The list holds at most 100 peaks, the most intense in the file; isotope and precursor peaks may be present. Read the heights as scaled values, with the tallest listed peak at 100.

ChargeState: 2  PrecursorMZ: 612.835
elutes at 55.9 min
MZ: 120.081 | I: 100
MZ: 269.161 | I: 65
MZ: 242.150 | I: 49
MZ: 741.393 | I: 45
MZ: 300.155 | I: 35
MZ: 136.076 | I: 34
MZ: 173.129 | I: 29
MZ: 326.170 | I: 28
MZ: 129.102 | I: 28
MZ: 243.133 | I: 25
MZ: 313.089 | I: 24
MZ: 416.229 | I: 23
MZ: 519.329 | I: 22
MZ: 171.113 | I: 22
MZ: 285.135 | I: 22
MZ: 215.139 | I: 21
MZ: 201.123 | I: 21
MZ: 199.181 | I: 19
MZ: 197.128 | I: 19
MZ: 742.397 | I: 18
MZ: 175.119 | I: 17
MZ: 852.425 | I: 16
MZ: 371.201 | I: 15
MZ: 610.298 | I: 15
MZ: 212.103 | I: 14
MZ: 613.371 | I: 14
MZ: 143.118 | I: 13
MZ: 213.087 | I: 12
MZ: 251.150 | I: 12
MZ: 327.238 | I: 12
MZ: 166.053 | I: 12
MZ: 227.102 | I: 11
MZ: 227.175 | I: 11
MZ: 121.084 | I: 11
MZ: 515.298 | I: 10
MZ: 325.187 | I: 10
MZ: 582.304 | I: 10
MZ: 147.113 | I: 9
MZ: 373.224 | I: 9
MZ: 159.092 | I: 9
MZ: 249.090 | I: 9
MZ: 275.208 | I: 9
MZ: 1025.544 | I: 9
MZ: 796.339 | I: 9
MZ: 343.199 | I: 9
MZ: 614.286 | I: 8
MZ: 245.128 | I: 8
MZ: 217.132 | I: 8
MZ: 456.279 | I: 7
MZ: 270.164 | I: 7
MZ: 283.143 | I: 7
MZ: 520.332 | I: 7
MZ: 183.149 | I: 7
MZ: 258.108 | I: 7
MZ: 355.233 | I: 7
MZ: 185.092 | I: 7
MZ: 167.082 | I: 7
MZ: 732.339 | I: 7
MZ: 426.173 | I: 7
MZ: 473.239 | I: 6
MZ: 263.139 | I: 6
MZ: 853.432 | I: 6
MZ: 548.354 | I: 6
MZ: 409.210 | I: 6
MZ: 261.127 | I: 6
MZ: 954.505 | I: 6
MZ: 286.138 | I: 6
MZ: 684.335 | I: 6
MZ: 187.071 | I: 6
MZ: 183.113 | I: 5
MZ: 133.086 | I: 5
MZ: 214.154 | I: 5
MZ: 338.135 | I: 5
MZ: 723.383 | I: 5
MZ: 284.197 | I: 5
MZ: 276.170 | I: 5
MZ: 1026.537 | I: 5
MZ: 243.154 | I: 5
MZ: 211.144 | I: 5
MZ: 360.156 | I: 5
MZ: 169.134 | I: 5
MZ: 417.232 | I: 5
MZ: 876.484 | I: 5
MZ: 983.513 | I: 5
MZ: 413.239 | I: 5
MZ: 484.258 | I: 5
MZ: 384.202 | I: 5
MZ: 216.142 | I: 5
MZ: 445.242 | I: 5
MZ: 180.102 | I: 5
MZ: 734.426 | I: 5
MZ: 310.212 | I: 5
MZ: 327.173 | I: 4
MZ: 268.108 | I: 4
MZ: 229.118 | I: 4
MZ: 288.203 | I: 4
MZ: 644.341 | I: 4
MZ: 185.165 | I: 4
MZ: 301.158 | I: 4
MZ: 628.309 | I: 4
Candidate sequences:
1. AGLLEPEVFHL (prob. 99%)
PTMs: none | Formula: C58H89N13O16 | Theoretical neutral mass: 1223.6550 Da | Backbone bonds with an ion: 7 of 10 | Protein: Carnitine O-palmitoyltransferase 2, mitochondrial (Cpt2, P52825) | Location: 168-178 | Specificity: one end was not made by the enzyme | Residues the ladder does not order: A1-L3, H10-L11
Labelled peaks:
y(2)	269.161
y(3)	416.229
y(4)	515.298
y(5)	644.341
y(6)	741.393
y(6)++	371.201
y(8)	983.513
b(3)	242.150
b(4)	355.233
y(2)-H2O	251.150
y(6)-H2O	723.383
y(7)-H2O	852.425
a(3)	214.154
a(4)	327.238
GLL internal	284.197
PEV internal	326.170
VFH internal	384.202
GLLE internal	413.239
PEVF internal	473.239
PEVFH internal	610.298
immonium F	120.081
immonium F 13C	121.084
b(3) 13C	243.154
y(2) 13C	270.164
PEV internal 13C	327.173
y(3) 13C	417.232
y(6) 13C	742.397
y(7)-H2O 13C	853.432

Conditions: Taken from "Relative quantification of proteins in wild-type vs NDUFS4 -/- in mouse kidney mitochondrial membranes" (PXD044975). The sample was prepared from Mus musculus. Sample conditions: material: kidney mitochondrial membranes; genotype: wild type; health: healthy; time: age 4-5 weeks. Digestion of the proteins employed trypsin. Peptides were fragmented with HCD and the spectra were recorded on Q Exactive HF.